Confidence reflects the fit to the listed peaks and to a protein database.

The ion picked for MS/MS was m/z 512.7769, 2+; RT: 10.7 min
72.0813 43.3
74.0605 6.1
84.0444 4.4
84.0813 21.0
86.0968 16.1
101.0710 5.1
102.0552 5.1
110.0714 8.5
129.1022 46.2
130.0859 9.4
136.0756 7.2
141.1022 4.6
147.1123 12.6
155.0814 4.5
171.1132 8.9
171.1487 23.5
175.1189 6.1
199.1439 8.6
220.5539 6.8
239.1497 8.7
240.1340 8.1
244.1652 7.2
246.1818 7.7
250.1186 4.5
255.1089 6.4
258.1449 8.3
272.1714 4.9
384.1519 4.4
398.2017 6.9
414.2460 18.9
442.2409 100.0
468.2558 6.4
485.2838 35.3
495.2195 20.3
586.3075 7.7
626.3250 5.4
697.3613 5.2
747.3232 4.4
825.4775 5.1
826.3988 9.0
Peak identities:
147.11  y1
626.33  y5
697.36  y6
826.40  y7
199.14  b2
129.10  y1-H2O
130.09  y1-NH3
258.14  y2-NH3
171.15  a2
72.08  Imm-V
84.04  Imm-E-H2O
84.08  Imm-K-NH3
101.07  Imm-Q
102.06  Imm-E
110.07  Imm-H
Sequence: VVEAHVDQK
Confidence in the match: 0.80

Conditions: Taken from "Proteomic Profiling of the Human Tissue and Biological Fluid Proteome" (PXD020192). Sampled organism(s): Homo sapiens. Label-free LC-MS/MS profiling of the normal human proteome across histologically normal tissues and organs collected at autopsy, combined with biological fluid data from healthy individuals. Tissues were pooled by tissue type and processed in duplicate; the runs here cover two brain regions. The sample: material: medulla oblongata; clinical group: normal. Digestion protease: trypsin. Fragmentation: HCD; instrument: Q Exactive HF.